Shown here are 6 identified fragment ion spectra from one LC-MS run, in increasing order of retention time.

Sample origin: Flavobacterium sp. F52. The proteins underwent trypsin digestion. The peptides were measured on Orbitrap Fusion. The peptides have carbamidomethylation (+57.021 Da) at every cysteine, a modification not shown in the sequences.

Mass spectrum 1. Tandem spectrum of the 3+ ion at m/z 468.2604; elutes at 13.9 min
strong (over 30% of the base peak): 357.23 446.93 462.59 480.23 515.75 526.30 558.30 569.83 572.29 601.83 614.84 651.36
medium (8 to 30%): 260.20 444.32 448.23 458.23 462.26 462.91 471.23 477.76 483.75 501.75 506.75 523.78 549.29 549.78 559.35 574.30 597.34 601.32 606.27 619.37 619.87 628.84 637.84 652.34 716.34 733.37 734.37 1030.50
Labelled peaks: b9++ 515.75 | y10++ 601.83 | prec-CH4SO+++ 446.93 | b10++ 572.29 | b8++ 480.23 | y11++ 651.36 | prec-NH3+++ 462.59 | b3 357.23 | y10-CH4SO++ 569.83 | prec-H2O+++ 462.26 | y5 559.35 | b6 716.34 | b6-CH4SO 652.34 | y11-CH4SO++ iso1 619.87 | b8-H2O++ 471.23 | y11-CH4SO++ 619.37 | y4 444.32 | y9++ 523.78 | b5 601.32 | y2 260.20 | b9-H2O++ 506.75 | b9 1030.50 | b11++ 628.84
ID: TVRPM(ox)DKDAILK [99%]

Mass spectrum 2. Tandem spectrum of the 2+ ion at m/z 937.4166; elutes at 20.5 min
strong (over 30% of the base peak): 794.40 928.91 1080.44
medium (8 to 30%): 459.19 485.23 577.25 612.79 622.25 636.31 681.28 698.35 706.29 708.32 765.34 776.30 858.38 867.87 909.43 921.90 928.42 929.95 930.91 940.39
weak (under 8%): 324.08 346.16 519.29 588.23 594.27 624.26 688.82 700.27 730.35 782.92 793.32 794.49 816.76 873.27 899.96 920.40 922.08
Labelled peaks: y7 794.40 | prec-NH3++ 928.91 | b10 1080.44 | b4 459.19 | y15++ 858.38 | y14++ 765.34 | b5 622.25 | b7-NH3 776.30 | y8 909.43 | prec-H2O++ 928.42 | y13++ 708.32 | internal PGSDK 485.23 | a5 594.27 | b7 793.32
ID: TGWNYGNTADPGSDKYK [90%]

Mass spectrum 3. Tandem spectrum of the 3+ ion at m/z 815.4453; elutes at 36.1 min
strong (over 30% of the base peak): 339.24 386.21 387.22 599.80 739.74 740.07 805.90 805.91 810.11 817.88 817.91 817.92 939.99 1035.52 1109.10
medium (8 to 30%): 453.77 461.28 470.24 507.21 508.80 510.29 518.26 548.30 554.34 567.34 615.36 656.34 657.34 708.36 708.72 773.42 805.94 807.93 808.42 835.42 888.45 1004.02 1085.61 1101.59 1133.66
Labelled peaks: y17++ 939.99 | y20+++ iso1 740.07 | y20+++ 739.74 | y20++ 1109.10 | y7++ 387.22 | internal PLK 339.24 | y3 386.21 | y10++ 599.80 | y9 1035.52 | b11++ 567.34 | y8 888.45 | b11 1133.66 | y5 615.36 | y9++ 518.26 | b10-H2O++ 508.80 | y7 773.42 | y18++ 1004.02 | y11++ 656.34
ID: NLPLKPLGSNVLYFDGTTKPNR [90%]

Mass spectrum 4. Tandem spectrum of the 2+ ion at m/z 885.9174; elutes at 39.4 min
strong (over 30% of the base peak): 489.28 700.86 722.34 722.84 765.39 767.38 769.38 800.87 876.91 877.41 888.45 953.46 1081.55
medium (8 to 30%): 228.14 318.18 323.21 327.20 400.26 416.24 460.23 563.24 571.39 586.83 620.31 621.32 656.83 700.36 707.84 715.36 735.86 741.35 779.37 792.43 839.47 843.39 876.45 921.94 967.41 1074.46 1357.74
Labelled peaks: prec-NH3++ 877.41 | y13++ 800.87 | y7 953.46 | y6 767.38 | y4 489.28 | prec-H2O++ 876.91 | y8 1081.55 | y5 620.31
ID: GIGMSDEKWFMNLSR [90%]

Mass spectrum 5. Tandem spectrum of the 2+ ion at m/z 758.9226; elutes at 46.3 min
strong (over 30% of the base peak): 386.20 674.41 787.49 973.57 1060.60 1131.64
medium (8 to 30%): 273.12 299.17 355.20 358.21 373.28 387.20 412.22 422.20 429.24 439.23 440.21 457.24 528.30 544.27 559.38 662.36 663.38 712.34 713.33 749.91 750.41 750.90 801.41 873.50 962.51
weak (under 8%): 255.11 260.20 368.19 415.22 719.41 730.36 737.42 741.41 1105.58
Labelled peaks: y9 1060.60 | y7 787.49 | y10 1131.64 | y6 674.41 | b4 386.20 | y8 973.57 | b3 273.12 | b5 457.24 | a5 429.24 | b5-NH3 440.21 | a4 358.21 | prec-NH3++ 750.41 | y3 373.28 | prec-H2O++ 749.91 | b5-H2O 439.23 | b6 544.27 | b7-NH3 713.33 | y5 559.38 | b7-H2O 712.34 | internal NLA 299.17 | internal SWL 387.20 | y2 260.20 | b3-H2O 255.11 | b4-H2O 368.19 | b7 730.36 | internal LDSV 415.22
ID: GTNLASWLDSVLLK [99%]

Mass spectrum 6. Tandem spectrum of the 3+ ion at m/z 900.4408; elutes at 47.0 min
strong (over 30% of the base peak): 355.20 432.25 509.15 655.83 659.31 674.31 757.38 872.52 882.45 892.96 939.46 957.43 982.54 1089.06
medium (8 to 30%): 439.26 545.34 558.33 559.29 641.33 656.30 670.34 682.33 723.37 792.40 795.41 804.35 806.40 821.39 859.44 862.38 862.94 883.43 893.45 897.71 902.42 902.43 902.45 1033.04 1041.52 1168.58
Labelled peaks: y8 939.46 | y7 882.45 | b9-H2O 957.43 | y5 682.33 | y14++ 806.40 | y6 795.41 | y10 1168.58 | y15++ 862.94 | y11++ 641.33
ID: SDLMGEQTILCGLLQTGSILCFDK [90%]